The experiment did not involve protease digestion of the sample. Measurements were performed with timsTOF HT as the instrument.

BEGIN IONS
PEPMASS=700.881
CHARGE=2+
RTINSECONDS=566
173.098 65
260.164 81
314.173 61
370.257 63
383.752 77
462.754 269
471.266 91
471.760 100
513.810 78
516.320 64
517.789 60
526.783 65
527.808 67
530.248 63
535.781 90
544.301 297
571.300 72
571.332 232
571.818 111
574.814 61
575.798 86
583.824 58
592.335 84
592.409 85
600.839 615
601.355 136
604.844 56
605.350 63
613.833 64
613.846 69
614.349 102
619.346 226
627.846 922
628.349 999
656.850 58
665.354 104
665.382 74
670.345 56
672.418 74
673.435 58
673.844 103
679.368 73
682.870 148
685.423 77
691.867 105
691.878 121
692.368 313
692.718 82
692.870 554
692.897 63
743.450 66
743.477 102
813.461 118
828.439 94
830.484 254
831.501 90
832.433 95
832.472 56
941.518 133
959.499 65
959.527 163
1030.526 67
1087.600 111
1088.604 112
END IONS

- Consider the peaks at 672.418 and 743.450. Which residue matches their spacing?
  A residue mass of 71.037, that of alanine (A), matches the observed gap of 71.032.

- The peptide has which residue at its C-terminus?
  It is glutamine (Q).

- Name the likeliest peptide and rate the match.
  AELQESARQKLQ
Posterior probability: 99%

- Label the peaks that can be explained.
  260.164 -> y2, 314.173 -> b3, 471.266 -> y8-H2O++, 471.760 -> y8-NH3++, 516.320 -> y4, 535.781 -> y9-NH3++, 544.301 -> y9++, 571.300 -> b10++, 592.335 -> y10-NH3++, 600.839 -> y10++, 627.846 -> b11++, 628.349 -> b11++ isotope, 656.850 -> y11-NH3++, 665.354 -> y11++, 672.418 -> y5, 691.878 -> p-H2O++, 692.368 -> p-NH3++, 743.450 -> y6, 813.461 -> y7-NH3, 830.484 -> y7, 941.518 -> y8-H2O, 959.527 -> y8, 1087.600 -> y9, 1088.604 -> y9 isotope